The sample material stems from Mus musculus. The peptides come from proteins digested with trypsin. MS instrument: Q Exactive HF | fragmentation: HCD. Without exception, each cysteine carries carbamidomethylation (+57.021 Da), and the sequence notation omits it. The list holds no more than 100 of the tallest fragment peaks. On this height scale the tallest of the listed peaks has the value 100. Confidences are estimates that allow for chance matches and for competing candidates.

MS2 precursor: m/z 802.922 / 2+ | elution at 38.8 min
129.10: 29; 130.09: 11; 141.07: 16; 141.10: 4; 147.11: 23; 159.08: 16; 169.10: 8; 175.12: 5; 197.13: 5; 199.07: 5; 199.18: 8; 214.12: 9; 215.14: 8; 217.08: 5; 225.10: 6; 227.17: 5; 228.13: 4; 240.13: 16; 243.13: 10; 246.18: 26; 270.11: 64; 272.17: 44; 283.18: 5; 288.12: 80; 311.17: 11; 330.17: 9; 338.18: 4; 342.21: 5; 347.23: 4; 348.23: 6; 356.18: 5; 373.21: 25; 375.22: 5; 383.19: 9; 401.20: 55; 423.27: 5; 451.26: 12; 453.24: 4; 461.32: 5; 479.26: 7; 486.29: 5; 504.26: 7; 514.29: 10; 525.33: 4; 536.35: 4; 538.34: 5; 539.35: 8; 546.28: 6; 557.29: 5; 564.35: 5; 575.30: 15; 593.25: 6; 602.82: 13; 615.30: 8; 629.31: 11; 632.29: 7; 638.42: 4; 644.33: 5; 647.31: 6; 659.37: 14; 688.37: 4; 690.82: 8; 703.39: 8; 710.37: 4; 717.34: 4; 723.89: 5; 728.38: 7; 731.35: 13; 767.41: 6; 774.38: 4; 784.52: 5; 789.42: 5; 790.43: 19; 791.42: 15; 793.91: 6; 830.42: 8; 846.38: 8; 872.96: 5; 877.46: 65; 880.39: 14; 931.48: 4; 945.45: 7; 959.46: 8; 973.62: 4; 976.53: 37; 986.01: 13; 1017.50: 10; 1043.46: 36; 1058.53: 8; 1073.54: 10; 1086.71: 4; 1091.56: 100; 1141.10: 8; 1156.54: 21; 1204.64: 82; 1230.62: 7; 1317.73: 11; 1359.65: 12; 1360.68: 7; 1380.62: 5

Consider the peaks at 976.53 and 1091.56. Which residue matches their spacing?
The difference is 115.03, which corresponds to aspartate (D), residue mass 115.03.

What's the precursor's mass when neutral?
Result 1603.829 Da; calc: (m/z − 1.00728) × 2.

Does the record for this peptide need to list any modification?
No, there is none to report.

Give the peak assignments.
129.10 y1-H2O, 130.09 y1-NH3, 141.07 b2-H2O, 147.11 y1, 159.08 b2, 199.07 internal SE-H2O, 199.18 internal II-CO, 215.14 internal EI-CO, 217.08 internal SE, 227.17 internal II, 243.13 internal EI, 246.18 y2, 270.11 b3-H2O, 288.12 b3, 330.17 internal SEI, 373.21 a4, 375.22 y3, 383.19 b4-H2O, 401.20 b4, 486.29 a5, 504.26 y4, 514.29 b5, 546.28 y10(2+), 557.29 y5-H2O, 575.30 y5, 602.82 y11(2+), 629.31 b6, 659.37 y12(2+), 703.39 y6, 710.37 b7-H2O, 723.89 y13(2+), 728.38 b7, 767.41 y14(2+), 790.43 y7, 793.91 precursor-H2O(2+), 877.46 y8, 976.53 y9, 1073.54 y10-H2O, 1091.56 y10, 1204.64 y11, 1230.62 b12, 1317.73 y12, 1359.65 b13

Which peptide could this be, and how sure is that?
* ASEIIDVSSKAEEVK, 0.99